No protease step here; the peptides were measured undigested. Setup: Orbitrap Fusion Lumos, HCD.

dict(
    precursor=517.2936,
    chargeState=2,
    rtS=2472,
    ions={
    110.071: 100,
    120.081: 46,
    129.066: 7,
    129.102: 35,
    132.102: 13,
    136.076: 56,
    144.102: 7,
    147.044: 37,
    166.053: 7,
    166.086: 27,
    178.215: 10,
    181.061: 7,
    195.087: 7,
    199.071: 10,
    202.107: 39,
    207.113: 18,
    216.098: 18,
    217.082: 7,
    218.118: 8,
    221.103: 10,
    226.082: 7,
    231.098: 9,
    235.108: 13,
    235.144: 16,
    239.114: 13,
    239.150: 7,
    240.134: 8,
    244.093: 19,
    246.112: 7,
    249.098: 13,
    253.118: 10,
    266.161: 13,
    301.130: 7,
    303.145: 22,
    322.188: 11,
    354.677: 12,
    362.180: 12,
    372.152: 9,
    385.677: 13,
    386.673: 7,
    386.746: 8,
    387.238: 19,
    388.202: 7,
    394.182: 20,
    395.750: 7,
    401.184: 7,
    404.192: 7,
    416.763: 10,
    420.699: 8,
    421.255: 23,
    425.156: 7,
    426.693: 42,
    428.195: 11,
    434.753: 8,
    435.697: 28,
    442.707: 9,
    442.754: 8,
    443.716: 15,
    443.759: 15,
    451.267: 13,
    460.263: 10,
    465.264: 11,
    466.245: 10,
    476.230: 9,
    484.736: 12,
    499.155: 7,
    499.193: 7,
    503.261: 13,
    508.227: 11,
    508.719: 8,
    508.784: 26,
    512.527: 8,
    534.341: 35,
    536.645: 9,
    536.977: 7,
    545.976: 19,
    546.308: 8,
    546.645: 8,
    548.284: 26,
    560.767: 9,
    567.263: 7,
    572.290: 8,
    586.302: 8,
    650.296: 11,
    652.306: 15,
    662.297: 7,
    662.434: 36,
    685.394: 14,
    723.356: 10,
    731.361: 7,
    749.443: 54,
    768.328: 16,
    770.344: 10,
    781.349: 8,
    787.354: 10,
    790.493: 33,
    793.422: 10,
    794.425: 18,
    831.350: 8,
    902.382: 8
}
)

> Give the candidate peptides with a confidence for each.
NEQKIVRF (confidence 99%)

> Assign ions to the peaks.
166.086: y1 | 322.188: y2 | 421.255: y3 | 534.341: y4 | 662.434: y5 | 790.493: y6 | 395.750: y6^2+ | 244.093: b2 | 372.152: b3 | 434.753: b7^2+ | 387.238: y6-NH3^2+ | 451.267: y7-H2O^2+ | 226.082: b2-H2O | 216.098: a2 | 508.784: parent-NH3^2+ | 120.081: immonium F

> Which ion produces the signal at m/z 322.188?
At m/z 322.188: y2, corresponding to the last 2 residues (RF), charge 1+.